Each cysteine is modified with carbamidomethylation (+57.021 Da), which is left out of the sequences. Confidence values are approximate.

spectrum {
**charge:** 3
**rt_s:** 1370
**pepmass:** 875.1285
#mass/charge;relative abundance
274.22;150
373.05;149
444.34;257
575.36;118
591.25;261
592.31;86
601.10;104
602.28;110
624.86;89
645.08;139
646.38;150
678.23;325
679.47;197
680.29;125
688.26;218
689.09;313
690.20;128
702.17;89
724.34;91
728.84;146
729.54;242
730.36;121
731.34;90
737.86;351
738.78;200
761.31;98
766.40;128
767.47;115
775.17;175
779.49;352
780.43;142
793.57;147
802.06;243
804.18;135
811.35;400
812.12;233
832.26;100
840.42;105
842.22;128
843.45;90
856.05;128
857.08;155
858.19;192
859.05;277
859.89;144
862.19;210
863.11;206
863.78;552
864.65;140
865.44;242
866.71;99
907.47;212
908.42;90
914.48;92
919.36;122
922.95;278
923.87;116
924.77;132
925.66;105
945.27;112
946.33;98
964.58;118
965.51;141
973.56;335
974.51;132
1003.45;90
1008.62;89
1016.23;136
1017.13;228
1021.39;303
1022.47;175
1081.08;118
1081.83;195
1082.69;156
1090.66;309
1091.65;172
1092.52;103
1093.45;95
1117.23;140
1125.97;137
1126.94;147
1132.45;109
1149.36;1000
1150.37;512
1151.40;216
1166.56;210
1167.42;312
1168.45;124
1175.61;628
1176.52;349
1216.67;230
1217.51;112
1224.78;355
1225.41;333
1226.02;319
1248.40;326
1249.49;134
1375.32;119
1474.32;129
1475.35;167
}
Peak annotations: 274.22 = y2 +VR, 373.05 = y3 +V, 444.34 = y4 +A, 591.25 = y5 +F, 678.23 = y6 +S, 779.49 = y7 +T, 907.47 = y8 +Q, 1021.39 = y9 +N, 1149.36 = y11 +GA, 575.36 = y11(2+), 1248.40 = y12 +V, 624.86 = y12(2+), 804.18 = y15(2+) +NNM, 924.77 = y18(2+) +VAA, 775.17 = b7, 945.27 = b9 +VA, 688.26 = b13(2+), 737.86 = b14(2+) +V, 766.40 = b15(2+) +G, 802.06 = b16(2+) +A, 859.05 = b17(2+) +N, 922.95 = b18(2+) +Q, 973.56 = b19(2+) +T, 1017.13 = b20(2+) +S, 1090.66 = b21(2+) +F, 1125.97 = b22(2+) +A, 1175.61 = b23(2+) +V, 1224.78 = b24(2+) +V, 761.31 = y7-18, 1132.45 = y11-17, 592.31 = y5 iso1, 780.43 = y7 iso1, 908.42 = y8 iso1, 1022.47 = y9 iso1, 1150.37 = y11 iso1, 1249.49 = y12 iso1
Putative IDs:
#1 LASDKLFVAANNMVGANQTSFAVVR, probability 99%
Mods: none; Elemental formula: C115H187N33O35S; Monoisotopic mass: 2622.3588 Da; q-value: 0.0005; Source protein: UDP-N-acetylglucosamine 4,6-dehydratase (Inverting) (pseB, A0A2P4RI75); Location: 140-164

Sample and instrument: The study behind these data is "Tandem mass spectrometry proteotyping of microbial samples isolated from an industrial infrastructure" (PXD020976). The proteins underwent trypsin digestion. Measurements were performed with LTQ Orbitrap as the instrument. Expect fragment mass errors of up to 0.5 m/z.